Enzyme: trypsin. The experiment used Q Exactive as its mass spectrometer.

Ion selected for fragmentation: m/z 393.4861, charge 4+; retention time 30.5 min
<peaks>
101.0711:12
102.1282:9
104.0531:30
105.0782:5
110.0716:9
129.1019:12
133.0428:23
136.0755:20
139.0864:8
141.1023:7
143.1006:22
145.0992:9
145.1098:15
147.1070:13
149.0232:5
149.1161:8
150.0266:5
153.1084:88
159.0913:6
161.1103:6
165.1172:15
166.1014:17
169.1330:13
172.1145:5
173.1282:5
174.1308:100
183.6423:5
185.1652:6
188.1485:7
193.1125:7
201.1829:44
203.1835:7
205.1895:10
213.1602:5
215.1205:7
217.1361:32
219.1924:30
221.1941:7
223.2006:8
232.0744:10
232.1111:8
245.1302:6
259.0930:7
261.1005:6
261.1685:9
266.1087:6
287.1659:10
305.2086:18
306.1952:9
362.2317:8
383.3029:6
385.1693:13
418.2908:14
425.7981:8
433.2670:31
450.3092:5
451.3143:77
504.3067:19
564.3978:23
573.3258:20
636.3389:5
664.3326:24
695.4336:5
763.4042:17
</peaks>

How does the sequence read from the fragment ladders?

The 4+ precursor ion, m/z 393.4861, has neutral mass 1569.915 Da.

y series, read from the C-terminus, starting from water plus a proton (19.018):
y1 451.3143: +432.2965 = K(+304.21)
y2 564.3978: +113.0835 = L/I
y3 695.4336: +131.0358 = M
From the last y ion to the intact peptide (MH+): 875.49 = unidentified residues

Starting from a proton (1.007), the b series reads from the N-terminus:
b1 433.2670: +432.2597 = Q with the terminal +304.21
b2 504.3067: +71.0397 = A
b3 664.3326: +160.0259 = C(+57.02)
b4 763.4042: +99.0716 = V

Between the cleavages of b 763.4042 and y 695.4336, by the precursor mass: 113.09 = L/I

We match the spectrum to (+304.21)-QAC(+57.02)VLMIK(+304.21), calculated mass 1569.920 Da. Caveat: nothing in these steps tells L from I.

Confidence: 0.99
Fragment annotation: y1 451.3143, b1 433.2670, immonium M 104.0531, b3 664.3326, immonium C(cam) 133.0428, y2 564.3978, b2 504.3067, intact tag 305.2086, b4 763.4042, immonium Q 101.0711, a3 636.3389, y3 695.4336